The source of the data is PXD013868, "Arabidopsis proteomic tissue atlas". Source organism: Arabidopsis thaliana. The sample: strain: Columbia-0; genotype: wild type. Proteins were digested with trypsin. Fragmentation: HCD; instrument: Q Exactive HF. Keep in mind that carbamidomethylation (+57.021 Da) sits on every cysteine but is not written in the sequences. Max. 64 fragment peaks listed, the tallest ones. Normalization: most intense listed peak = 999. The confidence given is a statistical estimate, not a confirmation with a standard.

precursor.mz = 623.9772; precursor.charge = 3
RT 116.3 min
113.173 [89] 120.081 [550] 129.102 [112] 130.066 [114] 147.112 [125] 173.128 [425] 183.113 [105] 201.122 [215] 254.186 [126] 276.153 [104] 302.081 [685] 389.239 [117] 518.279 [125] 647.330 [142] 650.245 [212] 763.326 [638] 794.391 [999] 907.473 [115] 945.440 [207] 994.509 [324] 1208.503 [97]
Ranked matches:
* KGSM(+15.99)DDILSIFEELEK, 0.99
Modified residues: oxidation on M4 | Chemical formula: C81H132N18O30S | Matched intensity: 82% | Cleavages seen: 10 of 15 | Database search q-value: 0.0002 | Neutral mass: 1868.910 Da | Residues the ladder does not order: K1-D6
Assignments: y1 = 147.11; y2 = 276.15; y3 = 389.24; y4 = 518.28; y5 = 647.33; y6 = 794.39; y7 = 907.47; y8 = 994.51; b6 = 650.25; b7 = 763.33; y1-H2O = 129.10; y2-NH3++ = 130.07; b9-H2O = 945.44; internal LS-CO = 173.13; internal LS-H2O = 183.11; internal LS = 201.12; Imm-F = 120.08